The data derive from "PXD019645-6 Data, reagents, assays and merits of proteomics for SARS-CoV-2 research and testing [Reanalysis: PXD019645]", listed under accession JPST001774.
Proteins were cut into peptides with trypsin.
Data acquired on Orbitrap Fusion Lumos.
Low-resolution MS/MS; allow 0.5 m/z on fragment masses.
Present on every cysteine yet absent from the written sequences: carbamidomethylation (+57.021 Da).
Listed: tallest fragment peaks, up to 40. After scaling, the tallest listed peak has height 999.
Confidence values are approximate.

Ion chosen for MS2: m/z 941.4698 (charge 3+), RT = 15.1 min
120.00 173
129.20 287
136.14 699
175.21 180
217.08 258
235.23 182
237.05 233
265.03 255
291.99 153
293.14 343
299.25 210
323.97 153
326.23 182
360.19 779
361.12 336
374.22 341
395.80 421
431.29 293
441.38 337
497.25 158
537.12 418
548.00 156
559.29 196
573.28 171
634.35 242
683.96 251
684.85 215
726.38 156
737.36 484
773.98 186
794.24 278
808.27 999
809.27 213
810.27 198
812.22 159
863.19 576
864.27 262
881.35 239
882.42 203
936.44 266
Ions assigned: {"y(1)": 175.21, "y(3)": 374.22, "y(4)": 537.12, "y(6)": 737.36, "y(7)": 808.27, "y(8)": 936.44, "y(12)++": 683.96, "b(2)": 237.05, "b(6)": 634.35, "b(7)": 794.24, "b(8)": 881.35, "b(8)++": 441.38, "imm F": 120.00, "imm Y": 136.14, "y(7) M+1": 809.27}
Peptide call: HVNLGLCSLVYEAPFDAQASLYQAR (confidence 90%)
Mods: only the fixed ones
Molecular formula: C126H192N34O38S
Calculated mass: 2821.3857 Da
Error: +0.6 ppm
Backbone bonds with an ion: 11 of 24
Precursor neutral mass: 2821.388 Da
Order taken from the database: H1-V2, N3-L6, L9-A13, P14-A17, S20-L21, Q23-A24